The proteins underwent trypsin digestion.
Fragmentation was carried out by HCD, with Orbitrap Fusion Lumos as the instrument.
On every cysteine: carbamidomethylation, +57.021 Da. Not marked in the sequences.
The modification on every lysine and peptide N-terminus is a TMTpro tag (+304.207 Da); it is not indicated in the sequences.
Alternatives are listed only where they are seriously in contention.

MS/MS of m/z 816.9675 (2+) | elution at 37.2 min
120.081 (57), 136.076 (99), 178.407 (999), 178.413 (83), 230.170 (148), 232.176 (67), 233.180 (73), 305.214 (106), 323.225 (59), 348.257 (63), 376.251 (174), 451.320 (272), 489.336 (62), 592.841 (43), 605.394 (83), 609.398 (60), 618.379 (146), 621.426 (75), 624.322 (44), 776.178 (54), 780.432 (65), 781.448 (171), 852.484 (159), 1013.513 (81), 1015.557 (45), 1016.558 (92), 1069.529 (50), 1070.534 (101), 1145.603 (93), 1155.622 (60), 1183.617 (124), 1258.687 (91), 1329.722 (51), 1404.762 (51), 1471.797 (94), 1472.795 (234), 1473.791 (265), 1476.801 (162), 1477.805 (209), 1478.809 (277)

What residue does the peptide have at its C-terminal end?
K = lysine.

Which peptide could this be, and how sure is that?
* ALEYACGIK - very strong

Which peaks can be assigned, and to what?
y1 451.320, y3 621.426, y6 1015.557, b1 376.251, b2 489.336, b3 618.379, b4 781.448, b5 852.484, b7 1069.529, a1 348.257, imm(Y) 136.076, cleaved tag 305.214

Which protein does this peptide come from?
Phospholysine phosphohistidine inorganic pyrophosphate phosphatase (LHPP, Q9H008), residues 175 to 183.